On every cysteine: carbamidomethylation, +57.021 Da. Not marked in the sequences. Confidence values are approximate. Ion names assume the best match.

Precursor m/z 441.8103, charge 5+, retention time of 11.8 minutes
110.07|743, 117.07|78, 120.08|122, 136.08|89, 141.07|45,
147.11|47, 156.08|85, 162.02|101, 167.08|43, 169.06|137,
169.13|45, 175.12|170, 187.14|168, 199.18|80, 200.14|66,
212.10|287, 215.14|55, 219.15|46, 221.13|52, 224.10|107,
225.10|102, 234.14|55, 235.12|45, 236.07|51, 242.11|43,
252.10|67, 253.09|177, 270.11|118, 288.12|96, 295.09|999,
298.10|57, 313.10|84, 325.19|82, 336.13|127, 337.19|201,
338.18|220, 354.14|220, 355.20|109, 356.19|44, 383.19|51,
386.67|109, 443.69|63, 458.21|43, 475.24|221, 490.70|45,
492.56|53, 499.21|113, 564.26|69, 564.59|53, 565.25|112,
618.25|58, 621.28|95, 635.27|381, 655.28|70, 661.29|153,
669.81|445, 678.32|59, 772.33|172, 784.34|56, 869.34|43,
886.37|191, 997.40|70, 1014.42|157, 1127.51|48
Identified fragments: 175.12 (y1), 338.18 (y2), 475.24 (y3), 635.27 (y4), 772.33 (y5), 386.67 (y5^2), 886.37 (y6), 443.69 (y6^2), 1014.42 (y7), 1127.51 (y8), 564.26 (y8^2), 621.28 (y9^2), 669.81 (y10^2), 492.56 (y11^3), 564.59 (y13^3), 288.12 (b3), 458.21 (y3-17), 869.34 (y6-17), 997.40 (y7-17), 499.21 (y7-17^2), 661.29 (y10-17^2), 169.06 (b2-18), 270.11 (b3-18), 383.19 (b4-18), 187.14 (int TL-28), 212.10 (int PN), 215.14 (int TL), 225.10 (int DH-28), 235.12 (int HP), 253.09 (int DH), 298.10 (int HC), 325.19 (int PNI), 336.13 (int TDH-18), 354.14 (int TDH), 356.19 (int NIQ), 110.07 (H immonium), 136.08 (Y immonium)
Possible sequences:
* EGTLITDHPNIQNHCHYR, probability 0.99
Modifications: only the fixed ones
Chemical formula: C93H141N31O30S
Explained intensity: 65%
Source protein: Disintegrin and metalloproteinase domain-containing protein 9 (ADAM9, Q13443)
Protein positions: 100-117
Residues the ladder does not order: E1-T3, T6-D7

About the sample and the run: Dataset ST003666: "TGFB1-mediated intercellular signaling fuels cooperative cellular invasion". The sample originates from Homo sapiens. Conditioned media from leader and follower cultures; label-free LC-MS/MS proteomics on Orbitrap Fusion Lumos, searched against human UniProtKB/Swiss-Prot. Recorded for this sample: material: conditioned medium; strain: follower subpopulation. Proteins were cut into peptides with trypsin. Setup: Thermo Orbitrap Fusion Lumos Tribrid, HCD.